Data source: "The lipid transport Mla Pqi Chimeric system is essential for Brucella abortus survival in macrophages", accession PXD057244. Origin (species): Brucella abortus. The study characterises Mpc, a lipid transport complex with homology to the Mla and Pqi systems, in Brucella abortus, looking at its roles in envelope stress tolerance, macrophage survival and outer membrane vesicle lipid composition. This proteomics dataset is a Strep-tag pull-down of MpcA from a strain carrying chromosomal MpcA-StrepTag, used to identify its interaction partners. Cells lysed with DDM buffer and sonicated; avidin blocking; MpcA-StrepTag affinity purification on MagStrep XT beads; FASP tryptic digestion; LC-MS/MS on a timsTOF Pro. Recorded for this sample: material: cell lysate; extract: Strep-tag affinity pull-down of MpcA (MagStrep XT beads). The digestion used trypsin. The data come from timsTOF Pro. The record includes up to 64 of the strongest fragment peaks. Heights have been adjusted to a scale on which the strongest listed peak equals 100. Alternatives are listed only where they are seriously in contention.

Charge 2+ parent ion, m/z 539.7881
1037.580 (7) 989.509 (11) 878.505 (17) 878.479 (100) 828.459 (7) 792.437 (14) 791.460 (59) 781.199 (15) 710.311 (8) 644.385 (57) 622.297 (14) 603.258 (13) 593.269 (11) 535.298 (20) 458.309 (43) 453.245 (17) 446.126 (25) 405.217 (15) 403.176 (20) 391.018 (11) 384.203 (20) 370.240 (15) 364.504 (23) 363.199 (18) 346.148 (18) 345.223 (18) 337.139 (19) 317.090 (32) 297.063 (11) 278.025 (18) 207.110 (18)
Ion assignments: 345.223 [y3 +AVR], 458.309 [y4 +L], 644.385 [y5 +W], 791.460 [y6 +F], 878.479 [y7 +S], 989.509 [y8-H2O], 603.258 [b5-H2O]
Assignment: AESFWLAVR
Estimated confidence: secure, 99%
Modifications: none
Calculated monoisotopic mass: 1077.5607 Da
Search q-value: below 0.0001
Organism: Brucella abortus
Precursor neutral mass: 1077.562 Da
Order not shown by the fragments: A1-E2, A7-R9